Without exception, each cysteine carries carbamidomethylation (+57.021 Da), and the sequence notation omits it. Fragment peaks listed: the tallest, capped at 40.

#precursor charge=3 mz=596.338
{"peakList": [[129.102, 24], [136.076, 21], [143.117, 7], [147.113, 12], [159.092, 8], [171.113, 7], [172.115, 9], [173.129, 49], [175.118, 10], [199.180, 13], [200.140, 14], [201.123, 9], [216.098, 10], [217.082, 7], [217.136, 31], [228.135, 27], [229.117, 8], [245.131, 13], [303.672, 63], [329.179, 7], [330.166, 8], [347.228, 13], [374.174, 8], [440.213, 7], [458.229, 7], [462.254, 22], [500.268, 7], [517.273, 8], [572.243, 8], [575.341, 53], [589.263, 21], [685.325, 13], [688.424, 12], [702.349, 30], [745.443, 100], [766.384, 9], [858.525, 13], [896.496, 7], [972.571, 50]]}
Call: MLETNLLNLGILDTVK (0.99)
Modifications: none; Molecular formula: C79H139N19O25S; Bond coverage: 12 of 15; Source protein: Alpha-1,4 glucan phosphorylase (IGS65_001035, A0AAX1K3M9); Neutral mass: 1785.992 Da
Labelled peaks: 129.102 y1-H2O; 143.117 internal-LG-CO; 147.113 y1; 171.113 internal-LG; 173.129 internal-TV-CO; 200.140 internal-NL-CO; 201.123 internal-TV; 216.098 internal-TN; 217.082 internal-DT; 217.136 a2; 228.135 internal-NL; 229.117 internal-LD; 245.131 b2; 329.179 internal-TNL; 330.166 internal-LDT; 347.228 y3; 374.174 b3; 462.254 y4; 572.243 b5-NH3; 575.341 y5; 589.263 b5; 685.325 b6-NH3; 688.424 y6; 702.349 b6; 745.443 y7; 858.525 y8; 972.571 y9

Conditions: The sample was sourced from Streptococcus mutans serotype C. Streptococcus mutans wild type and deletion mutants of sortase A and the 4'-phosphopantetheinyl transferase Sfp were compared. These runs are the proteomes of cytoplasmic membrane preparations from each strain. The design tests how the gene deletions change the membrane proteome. The sample: material: cytoplasmic membrane; medium: Terleckyj defined medium; genotype: wild type. The enzyme used for digestion was trypsin. Mass spectrometer used: Q Exactive HF.